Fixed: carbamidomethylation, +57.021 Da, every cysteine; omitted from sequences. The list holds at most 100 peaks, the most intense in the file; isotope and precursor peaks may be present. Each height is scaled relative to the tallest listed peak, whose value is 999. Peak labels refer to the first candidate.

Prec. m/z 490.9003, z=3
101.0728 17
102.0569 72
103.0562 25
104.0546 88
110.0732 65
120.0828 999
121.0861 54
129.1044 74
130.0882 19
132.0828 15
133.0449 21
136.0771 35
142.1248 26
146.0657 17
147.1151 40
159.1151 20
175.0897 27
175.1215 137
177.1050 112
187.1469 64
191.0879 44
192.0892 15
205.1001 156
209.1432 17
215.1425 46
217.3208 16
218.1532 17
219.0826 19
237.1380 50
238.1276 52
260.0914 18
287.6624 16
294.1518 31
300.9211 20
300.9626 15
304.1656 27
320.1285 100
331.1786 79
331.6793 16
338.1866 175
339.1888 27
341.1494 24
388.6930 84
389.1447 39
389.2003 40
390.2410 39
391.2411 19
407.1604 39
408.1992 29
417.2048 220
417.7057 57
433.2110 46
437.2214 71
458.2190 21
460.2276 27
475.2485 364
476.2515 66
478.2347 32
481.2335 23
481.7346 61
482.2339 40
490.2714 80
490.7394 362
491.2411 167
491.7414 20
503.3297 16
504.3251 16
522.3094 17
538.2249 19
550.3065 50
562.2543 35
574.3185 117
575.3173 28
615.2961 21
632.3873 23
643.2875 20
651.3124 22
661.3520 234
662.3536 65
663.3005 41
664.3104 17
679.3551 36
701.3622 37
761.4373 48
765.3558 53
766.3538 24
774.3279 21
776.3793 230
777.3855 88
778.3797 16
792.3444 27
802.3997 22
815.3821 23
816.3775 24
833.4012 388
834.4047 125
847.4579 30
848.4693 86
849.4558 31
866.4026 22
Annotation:
y1 +R: 175.1215
y2 +E: 304.1656
y3 +E: 433.2110
y4 +E: 562.2543
y5 +T: 663.3005
y6 +E: 792.3444
b2 +HV: 237.1380
b4 +AE: 437.2214
b5 +I: 550.3065
b6 +E: 679.3551
a2: 209.1432
a5: 522.3094
Imm-E: 102.0569
Imm-H: 110.0732
Possible sequences:
1) HVAEIEETEEER - 0.90
Mods: none
Theoretical neutral mass: 1469.6634 Da
Intensity explained: 10%
Precursor neutral mass: 1469.679 Da
Looks chimeric with: FGDSVHYR (2+), giving b2 205.1001, b3 320.1285, y2 338.1866, b4 407.1604, y3 475.2485, y4 574.3185, y5 661.3520, y6 776.3793, y7 833.4012

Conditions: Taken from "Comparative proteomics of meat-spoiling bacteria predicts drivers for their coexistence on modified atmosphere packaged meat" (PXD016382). The sample: material: bacterial cells; medium: meat simulation medium; time: exponential growth phase. The peptides result from digestion with trypsin. Fragmentation was carried out by HCD, with Q Exactive HF-X as the instrument.